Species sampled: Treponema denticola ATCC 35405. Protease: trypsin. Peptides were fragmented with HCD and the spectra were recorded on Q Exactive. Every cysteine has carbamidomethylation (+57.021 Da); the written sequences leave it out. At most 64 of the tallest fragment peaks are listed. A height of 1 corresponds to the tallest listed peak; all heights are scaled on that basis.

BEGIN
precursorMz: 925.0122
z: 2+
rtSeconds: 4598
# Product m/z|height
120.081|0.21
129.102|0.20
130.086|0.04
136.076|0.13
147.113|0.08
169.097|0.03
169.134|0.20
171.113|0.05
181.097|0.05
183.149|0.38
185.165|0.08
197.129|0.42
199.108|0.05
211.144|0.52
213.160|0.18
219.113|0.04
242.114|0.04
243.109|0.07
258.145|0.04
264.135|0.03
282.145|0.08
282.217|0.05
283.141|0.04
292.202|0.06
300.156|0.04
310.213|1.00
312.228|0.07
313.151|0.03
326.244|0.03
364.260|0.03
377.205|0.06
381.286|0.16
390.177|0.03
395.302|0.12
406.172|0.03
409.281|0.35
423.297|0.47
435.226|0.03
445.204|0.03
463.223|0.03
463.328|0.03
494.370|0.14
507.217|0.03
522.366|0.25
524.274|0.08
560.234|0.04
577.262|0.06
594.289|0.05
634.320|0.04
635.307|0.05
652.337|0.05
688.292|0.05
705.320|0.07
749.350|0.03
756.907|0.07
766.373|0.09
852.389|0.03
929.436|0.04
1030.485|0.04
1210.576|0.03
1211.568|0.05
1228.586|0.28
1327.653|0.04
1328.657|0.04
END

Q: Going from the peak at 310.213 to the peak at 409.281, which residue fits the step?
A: Spacing 99.068 -> valine (V), residue mass 99.068.

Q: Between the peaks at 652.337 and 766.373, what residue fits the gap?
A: Difference 114.036, in line with asparagine (N) (residue mass 114.043).

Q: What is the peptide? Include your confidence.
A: VPIVLVPTTYNQFTEK
ID confidence: 0.99

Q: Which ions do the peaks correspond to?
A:
m/z 120.081: imm(F)
m/z 129.102: y1-H2O
m/z 130.086: y1-NH3
m/z 136.076: imm(Y)
m/z 147.113: y1
m/z 169.134: a2
m/z 171.113: internal-PT-CO
m/z 181.097: internal-PT-H2O
m/z 183.149: internal-PI-CO
m/z 185.165: internal-IV-CO
m/z 197.129: b2
m/z 199.108: internal-PT
m/z 211.144: internal-PI
m/z 213.160: internal-IV
m/z 243.109: internal-NQ
m/z 258.145: y2-H2O
m/z 282.145: internal-PTT-H2O
m/z 282.217: a3
m/z 292.202: b3-H2O
m/z 300.156: internal-PTT
m/z 310.213: b3
m/z 312.228: internal-VLV
m/z 326.244: internal-IVL
m/z 377.205: y3
m/z 381.286: a4
m/z 390.177: internal-NQF
m/z 406.172: internal-YNQ
m/z 409.281: b4
m/z 423.297: internal-PIVL
m/z 463.223: internal-PTTY
m/z 494.370: a5
m/z 507.217: internal-TYNQ
m/z 522.366: b5
m/z 524.274: y4
m/z 577.262: internal-PTTYN
m/z 634.320: y5-H2O
m/z 635.307: y5-NH3
m/z 652.337: y5
m/z 705.320: internal-PTTYNQ
m/z 749.350: y6-NH3
m/z 766.373: y6
m/z 929.436: y7
m/z 1030.485: y8
m/z 1210.576: y10-H2O
m/z 1211.568: y10-NH3
m/z 1228.586: y10
m/z 1327.653: y11
m/z 1328.657: y11 isotope